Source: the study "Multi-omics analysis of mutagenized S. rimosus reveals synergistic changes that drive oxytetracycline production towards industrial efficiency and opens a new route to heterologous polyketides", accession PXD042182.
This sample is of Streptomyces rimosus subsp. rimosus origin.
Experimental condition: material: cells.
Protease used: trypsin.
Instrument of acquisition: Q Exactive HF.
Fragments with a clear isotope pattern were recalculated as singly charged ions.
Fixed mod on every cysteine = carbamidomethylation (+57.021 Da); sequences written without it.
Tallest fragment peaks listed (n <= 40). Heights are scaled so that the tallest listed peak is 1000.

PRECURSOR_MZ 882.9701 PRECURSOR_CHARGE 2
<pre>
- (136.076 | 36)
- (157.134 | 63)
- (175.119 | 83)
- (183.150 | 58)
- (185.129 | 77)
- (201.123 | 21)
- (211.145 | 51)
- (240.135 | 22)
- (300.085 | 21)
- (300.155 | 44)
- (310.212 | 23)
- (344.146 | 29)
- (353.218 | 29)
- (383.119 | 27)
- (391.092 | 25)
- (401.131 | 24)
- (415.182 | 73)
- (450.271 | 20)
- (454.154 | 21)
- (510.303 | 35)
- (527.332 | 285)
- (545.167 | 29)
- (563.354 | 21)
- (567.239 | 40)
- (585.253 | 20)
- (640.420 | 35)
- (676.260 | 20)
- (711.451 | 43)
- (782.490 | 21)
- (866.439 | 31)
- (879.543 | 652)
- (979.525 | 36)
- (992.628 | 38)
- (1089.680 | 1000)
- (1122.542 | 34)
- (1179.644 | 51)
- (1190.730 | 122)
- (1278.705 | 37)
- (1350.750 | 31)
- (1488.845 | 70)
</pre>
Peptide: ALDDCTPLPAAIPAALR, almost certain, 99%
Formula: C77H129N21O24S | Backbone bonds with an ion: 12 of 16 | From protein: Glycosyl transferase family 2 (SRIMR7_08420, A0ABY3YVV1) | Organism: Streptomyces rimosus | Neutral mass: 1763.926 Da
Assignments: y1 175.119, y5 527.332, y6 640.420, y7 711.451, y8 782.490, y9 879.543, y10 992.628, y11 1089.680, y12 1190.730, y13 1350.750, b2 185.129, b3 300.155, b4 415.182, b6 676.260, y5-NH3 510.303, a2 157.134, internal PL-CO 183.150, internal PL 211.145, internal PAA 240.135, internal LDD 344.146, internal LPAA 353.218, internal DDC 391.092, internal PLPAA 450.271, internal PLPAAI 563.354